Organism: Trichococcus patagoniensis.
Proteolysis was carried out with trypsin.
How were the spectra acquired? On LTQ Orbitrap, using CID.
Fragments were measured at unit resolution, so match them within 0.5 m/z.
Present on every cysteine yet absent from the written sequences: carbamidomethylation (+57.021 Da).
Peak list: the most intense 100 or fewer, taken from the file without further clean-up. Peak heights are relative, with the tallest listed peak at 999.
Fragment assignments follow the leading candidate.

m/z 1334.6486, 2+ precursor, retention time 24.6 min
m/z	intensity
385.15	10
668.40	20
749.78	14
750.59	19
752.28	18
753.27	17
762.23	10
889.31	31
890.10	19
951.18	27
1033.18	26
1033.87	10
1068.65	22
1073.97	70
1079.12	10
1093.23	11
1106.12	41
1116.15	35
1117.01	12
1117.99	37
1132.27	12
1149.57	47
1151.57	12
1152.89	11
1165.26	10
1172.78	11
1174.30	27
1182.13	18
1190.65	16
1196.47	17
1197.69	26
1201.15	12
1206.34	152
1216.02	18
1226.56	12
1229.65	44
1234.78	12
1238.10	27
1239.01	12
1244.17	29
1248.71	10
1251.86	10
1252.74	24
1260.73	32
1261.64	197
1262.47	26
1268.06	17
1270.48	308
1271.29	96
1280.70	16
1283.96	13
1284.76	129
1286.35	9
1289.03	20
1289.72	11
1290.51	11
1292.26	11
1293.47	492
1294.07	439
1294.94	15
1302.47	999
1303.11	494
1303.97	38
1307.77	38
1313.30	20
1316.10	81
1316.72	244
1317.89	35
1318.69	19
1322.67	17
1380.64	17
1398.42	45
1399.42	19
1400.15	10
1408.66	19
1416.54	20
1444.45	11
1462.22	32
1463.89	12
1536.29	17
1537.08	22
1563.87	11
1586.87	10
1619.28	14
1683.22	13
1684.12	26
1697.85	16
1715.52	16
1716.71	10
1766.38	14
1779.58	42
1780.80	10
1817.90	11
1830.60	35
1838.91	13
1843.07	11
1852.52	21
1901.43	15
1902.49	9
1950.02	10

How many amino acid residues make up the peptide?
Its length is 23 residues.

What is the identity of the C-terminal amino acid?
K (lysine).

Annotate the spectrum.
- 1270.48: y22^2
- 1206.34: y10
- 1149.57: y20^2
- 1779.58: b16
- 1106.12: y19^2
- 1830.60: y15
- 889.31: y7
- 951.18: y16^2

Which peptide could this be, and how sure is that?
EKLSPVLAM[Oxidation]M[Oxidation]KSDSTEHGFQLCK
Match confidence: high, 99%